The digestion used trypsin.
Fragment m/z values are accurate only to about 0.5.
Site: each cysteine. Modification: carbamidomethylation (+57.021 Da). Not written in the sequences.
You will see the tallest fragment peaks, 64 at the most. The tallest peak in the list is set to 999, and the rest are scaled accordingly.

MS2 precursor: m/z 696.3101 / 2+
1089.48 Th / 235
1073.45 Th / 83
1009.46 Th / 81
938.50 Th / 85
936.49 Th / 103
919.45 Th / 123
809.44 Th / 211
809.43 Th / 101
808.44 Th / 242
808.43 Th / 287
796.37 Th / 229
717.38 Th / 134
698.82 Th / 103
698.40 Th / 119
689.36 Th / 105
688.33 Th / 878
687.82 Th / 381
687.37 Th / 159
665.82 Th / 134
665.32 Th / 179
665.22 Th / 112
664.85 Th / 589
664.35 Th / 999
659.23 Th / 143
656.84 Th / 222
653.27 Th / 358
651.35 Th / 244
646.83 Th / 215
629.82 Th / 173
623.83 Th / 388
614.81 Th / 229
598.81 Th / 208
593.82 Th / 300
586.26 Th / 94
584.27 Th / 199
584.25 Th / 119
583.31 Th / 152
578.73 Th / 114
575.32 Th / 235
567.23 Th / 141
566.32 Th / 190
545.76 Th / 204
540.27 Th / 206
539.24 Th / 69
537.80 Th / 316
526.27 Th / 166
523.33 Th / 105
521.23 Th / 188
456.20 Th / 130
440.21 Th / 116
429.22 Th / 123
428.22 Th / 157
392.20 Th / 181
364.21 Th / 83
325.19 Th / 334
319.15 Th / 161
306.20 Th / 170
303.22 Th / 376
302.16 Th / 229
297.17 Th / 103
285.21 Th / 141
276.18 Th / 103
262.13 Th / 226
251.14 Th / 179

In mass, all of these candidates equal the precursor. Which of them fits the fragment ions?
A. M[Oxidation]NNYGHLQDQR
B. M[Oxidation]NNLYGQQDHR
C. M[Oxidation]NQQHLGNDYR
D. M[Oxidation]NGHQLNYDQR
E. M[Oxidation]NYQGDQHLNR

D.

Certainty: 99%
Matched peaks:
303.22  y2
808.43  y6
936.49  y7
1073.45  y8
262.13  b2
319.15  b3
456.20  b4
584.27  b5
1089.48  b9
285.21  y2-18
919.45  y7-17
302.16  b3-17
428.22  a4
687.37  parent-18(2+)